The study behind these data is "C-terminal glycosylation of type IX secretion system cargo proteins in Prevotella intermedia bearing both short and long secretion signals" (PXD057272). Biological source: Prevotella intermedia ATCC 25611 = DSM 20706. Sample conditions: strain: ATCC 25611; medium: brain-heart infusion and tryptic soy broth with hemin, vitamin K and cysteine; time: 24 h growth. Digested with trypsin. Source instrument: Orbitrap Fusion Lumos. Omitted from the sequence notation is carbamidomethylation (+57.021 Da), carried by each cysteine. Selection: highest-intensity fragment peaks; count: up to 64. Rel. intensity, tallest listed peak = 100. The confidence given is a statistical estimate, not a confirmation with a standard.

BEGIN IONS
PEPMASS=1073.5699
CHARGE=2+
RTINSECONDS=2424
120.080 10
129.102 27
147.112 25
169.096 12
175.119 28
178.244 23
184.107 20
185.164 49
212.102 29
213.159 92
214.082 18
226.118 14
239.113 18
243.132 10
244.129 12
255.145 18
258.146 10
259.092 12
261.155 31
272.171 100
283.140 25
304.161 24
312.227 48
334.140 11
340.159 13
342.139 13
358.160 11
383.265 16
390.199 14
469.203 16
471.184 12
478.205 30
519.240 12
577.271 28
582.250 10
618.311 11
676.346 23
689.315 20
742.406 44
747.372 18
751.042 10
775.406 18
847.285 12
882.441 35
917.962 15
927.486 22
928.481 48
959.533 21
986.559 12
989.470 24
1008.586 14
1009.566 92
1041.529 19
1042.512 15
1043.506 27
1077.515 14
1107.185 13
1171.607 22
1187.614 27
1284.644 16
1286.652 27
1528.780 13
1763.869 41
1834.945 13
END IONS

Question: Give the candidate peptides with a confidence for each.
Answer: IVVAPADGHVVVIEEVEENK
Conf.: firm

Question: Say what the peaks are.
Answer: y1 (147.112), y2 (261.155), y3 (390.199), y4 (519.240), y5 (618.311), y8 (989.470), y10 (1187.614), y16 (1763.869), y16^2 (882.441), y17^2 (917.962), b2 (213.159), b3 (312.227), b4 (383.265), b10 (959.533), y1-18 (129.102), y2-17 (244.129), a2 (185.164), internal EEV (358.160), internal PADGH (478.205), internal PADGHV (577.271)

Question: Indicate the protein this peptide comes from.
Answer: Phosphatidylserine decarboxylase (CLI71_05290, A0A0H5BKG5), residues 78 to 97; it is shared, with other genes numbering 3.